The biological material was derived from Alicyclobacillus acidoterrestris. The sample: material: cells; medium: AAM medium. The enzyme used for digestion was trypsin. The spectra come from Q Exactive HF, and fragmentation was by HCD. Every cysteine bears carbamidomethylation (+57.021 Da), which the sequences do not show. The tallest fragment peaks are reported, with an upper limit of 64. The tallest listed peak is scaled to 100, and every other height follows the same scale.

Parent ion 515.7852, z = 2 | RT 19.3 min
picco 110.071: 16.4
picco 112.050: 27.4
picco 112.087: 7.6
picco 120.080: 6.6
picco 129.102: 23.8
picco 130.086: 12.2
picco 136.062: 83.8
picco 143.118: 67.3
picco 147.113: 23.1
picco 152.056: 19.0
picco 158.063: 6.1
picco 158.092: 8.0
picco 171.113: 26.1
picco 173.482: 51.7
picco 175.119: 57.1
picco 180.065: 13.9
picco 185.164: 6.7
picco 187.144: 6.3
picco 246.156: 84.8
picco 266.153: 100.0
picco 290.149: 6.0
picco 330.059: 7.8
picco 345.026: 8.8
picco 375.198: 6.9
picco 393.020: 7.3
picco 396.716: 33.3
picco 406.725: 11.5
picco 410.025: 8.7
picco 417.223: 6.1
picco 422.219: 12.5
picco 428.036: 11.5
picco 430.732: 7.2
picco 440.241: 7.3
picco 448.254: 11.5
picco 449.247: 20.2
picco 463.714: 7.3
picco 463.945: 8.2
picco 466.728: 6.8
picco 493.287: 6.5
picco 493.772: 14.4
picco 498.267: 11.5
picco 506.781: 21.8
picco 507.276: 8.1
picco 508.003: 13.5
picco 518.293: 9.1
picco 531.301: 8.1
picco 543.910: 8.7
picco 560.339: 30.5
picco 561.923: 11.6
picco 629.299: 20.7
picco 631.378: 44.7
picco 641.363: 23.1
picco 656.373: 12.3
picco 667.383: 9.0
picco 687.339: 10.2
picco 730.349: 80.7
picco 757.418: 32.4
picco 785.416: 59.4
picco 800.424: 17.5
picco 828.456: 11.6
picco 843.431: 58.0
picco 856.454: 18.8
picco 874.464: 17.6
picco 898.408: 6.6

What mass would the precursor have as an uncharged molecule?
1029.556 Da. Working: subtract the proton mass 1.00728 from the m/z, then multiply by 2.

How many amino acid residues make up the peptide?
It has 9 residues.

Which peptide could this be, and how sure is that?
GILTDREAR
Confidence: 95%
Runners-up: none found

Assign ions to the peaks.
{"175.119": "y1", "246.156": "y2", "375.198": "y3", "531.301": "y4", "266.153": "y4 2+", "430.732": "y7 2+", "171.113": "b2", "656.373": "b6", "785.416": "b7", "856.454": "b8", "158.092": "y1-NH3", "629.299": "y5-NH3", "730.349": "y6-NH3", "843.431": "y7-NH3", "422.219": "y7-NH3 2+", "143.118": "a2", "757.418": "a7", "828.456": "a8", "506.781": "prec-H2O 2+", "507.276": "prec-NH3 2+", "112.087": "imm. R-NH3"}